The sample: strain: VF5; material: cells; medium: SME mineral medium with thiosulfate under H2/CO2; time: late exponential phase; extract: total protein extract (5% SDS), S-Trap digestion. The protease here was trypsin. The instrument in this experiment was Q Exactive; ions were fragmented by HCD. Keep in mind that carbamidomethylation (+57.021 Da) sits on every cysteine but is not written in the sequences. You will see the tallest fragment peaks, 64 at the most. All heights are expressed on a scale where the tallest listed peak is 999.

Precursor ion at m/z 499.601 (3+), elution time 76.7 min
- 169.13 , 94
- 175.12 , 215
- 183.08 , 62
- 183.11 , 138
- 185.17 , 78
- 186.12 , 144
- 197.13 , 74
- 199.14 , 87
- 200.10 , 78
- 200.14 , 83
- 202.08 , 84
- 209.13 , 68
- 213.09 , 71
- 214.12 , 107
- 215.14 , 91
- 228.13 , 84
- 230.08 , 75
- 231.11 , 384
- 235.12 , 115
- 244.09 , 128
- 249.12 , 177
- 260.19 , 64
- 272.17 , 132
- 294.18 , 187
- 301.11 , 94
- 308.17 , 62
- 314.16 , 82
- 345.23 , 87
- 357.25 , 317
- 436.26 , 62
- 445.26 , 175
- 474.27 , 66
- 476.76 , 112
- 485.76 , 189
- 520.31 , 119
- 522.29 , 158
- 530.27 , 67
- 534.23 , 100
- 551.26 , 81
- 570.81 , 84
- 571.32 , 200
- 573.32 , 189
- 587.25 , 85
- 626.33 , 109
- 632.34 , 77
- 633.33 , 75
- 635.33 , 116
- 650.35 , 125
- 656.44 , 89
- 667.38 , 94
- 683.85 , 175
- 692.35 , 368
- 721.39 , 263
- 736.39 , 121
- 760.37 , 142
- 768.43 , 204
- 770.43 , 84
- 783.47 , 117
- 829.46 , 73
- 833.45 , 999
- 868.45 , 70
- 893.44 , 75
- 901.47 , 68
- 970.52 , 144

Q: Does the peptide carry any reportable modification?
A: No modifications to list.

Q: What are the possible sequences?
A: INEGIHPYVEGIR, 99%

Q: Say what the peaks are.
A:
y(1)+: 175.12
y(3)+: 345.23
y(4)+: 474.27
y(7)+: 833.45
y(8)+: 970.52
y(8)++: 485.76
y(10)++: 570.81
y(11)++: 635.33
y(12)++: 692.35
b(2)+: 228.13
y(8)-H2O++: 476.76
y(11)-H2O++: 626.33
y(12)-NH3++: 683.85
a(2)+: 200.14
int. NEG: 301.11
Apparently also in the isolation window: EFAQEVFK/2 at m/z 499.25, with y(2)+ 294.18, y(4)+ 522.29, y(5)+ 650.35, y(6)+ 721.39, y(7)+ 868.45